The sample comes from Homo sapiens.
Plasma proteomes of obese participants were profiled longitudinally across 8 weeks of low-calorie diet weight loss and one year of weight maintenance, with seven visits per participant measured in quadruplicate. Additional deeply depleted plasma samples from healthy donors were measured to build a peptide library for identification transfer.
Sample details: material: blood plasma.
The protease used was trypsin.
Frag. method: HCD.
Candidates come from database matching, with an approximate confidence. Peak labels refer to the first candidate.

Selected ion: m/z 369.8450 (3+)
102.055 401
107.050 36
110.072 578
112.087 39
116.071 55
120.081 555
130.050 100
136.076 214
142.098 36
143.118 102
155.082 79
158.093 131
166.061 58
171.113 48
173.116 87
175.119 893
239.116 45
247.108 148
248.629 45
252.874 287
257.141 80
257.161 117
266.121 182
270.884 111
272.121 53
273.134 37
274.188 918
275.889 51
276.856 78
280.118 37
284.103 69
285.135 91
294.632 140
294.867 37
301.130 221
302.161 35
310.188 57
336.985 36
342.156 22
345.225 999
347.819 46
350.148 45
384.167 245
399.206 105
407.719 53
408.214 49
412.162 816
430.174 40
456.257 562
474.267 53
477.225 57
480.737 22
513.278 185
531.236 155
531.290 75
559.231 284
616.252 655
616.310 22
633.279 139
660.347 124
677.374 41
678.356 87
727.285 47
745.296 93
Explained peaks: 102.055 = a1, 110.072 = immonium H, 112.087 = immonium R-NH3, 120.081 = immonium F, 136.076 = immonium Y, 143.118 = internal AV-CO, 158.093 = y1-NH3, 171.113 = internal AV, 173.116 = y3++, 175.119 = y1, 257.141 = internal HF-CO, 257.161 = y2-NH3, 273.134 = internal YH-CO, 274.188 = y2, 280.118 = b4-H2O++, 285.135 = internal HF, 301.130 = internal YH, 342.156 = internal HFG, 345.225 = y3, 408.214 = y7++, 412.162 = b3-H2O, 430.174 = b3, 456.257 = y4-H2O, 474.267 = y4, 531.290 = y5, 559.231 = b4-H2O, 616.252 = b5-H2O, 678.356 = y6, 745.296 = b6-H2O
Proposed peptides:
1) EYHFGQ(+0.98)AVR 99%
Mods: deamidation on Q6
Monoisotopic mass: 1106.5145 Da
Precursor mass error: -1.2 ppm
Protein: Complement factor H (CFH, P08603)
Taxon: Homo sapiens
Precursor neutral mass: 1106.513 Da
Residues the ladder does not order: E1-Y2